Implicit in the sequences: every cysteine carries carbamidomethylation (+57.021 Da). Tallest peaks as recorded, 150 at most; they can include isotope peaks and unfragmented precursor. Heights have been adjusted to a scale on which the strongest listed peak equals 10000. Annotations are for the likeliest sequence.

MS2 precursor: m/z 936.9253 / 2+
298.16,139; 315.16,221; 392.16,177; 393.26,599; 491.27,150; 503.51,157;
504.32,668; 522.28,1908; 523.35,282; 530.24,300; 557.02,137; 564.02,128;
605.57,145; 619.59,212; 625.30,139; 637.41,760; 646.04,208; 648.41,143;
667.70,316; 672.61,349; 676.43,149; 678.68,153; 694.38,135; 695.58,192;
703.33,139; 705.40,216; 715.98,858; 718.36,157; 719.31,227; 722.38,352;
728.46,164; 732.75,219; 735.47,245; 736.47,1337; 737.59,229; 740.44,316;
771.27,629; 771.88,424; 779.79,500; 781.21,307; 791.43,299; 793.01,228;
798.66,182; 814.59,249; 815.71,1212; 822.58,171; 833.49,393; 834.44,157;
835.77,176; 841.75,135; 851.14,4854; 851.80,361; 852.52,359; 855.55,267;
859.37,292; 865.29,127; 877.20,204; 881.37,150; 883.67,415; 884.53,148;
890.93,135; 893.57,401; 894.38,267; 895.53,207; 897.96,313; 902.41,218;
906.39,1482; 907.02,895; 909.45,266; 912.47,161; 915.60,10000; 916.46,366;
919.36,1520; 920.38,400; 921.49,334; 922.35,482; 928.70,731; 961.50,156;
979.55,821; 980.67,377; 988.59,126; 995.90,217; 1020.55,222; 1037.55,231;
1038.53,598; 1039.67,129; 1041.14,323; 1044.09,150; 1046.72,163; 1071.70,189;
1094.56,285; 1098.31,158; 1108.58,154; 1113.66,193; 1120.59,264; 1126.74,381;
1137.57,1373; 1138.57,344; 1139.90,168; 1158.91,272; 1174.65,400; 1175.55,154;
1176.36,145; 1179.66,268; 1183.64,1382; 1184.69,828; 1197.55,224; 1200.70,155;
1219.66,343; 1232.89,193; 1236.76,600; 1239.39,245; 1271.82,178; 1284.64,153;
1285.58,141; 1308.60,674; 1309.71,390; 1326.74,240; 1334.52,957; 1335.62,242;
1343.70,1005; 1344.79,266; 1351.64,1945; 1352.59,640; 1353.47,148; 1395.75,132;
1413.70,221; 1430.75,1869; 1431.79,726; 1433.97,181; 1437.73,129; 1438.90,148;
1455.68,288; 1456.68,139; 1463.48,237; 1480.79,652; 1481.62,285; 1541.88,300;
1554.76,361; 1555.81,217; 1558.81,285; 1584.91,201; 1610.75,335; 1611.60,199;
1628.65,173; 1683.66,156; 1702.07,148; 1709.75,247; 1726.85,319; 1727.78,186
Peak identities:
* 315.16 = b3
* 393.26 = y3
* 504.32 = y4-H2O
* 522.28 = y4
* 523.35 = y4 isotope
* 530.24 = b5
* 637.41 = y5
* 715.98 = y12++
* 719.31 = a7
* 736.47 = y6
* 737.59 = y6 isotope
* 815.71 = y14++
* 833.49 = y7-H2O
* 851.14 = y15++
* 979.55 = y8
* 980.67 = y8 isotope
* 1120.59 = b10-NH3
* 1126.74 = y9
* 1137.57 = b10
* 1138.57 = b10 isotope
* 1183.64 = y10
* 1184.69 = y10 isotope
* 1219.66 = b11-NH3
* 1326.74 = y11-NH3
* 1334.52 = b12-NH3
* 1335.62 = b12-NH3 isotope
* 1343.70 = y11
* 1344.79 = y11 isotope
* 1351.64 = b12
* 1352.59 = b12 isotope
* 1413.70 = y12-NH3
* 1430.75 = y12
* 1431.79 = y12 isotope
* 1480.79 = b13
* 1481.62 = b13 isotope
* 1558.81 = y13
* 1610.75 = b14-NH3
* 1611.60 = b14-NH3 isotope
* 1709.75 = b15-NH3
* 1726.85 = b15
* 1727.78 = b15 isotope
Match: (+43.01)-EAAQSCGFKDVDEFVK (confidence 85%)
Theoretical neutral mass: 1871.8360 Da
Matched intensity: 44%
Bond coverage: 13 of 15
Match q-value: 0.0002
Protein: Aspartate aminotransferase (aspB, P53001)
Location: 330-345
Residues the ladder does not order: K9-D10, F14-V15

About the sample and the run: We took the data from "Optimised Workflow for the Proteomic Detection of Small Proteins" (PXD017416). The sample is from Bacillus subtilis subsp. subtilis str. 168. Sample details: strain: 168 trp+; material: cells; extract: Lys-C digest; method: LTQ Orbitrap Elite, CID. These are CID spectra. Fragments were measured at unit resolution, so match them within 0.5 m/z.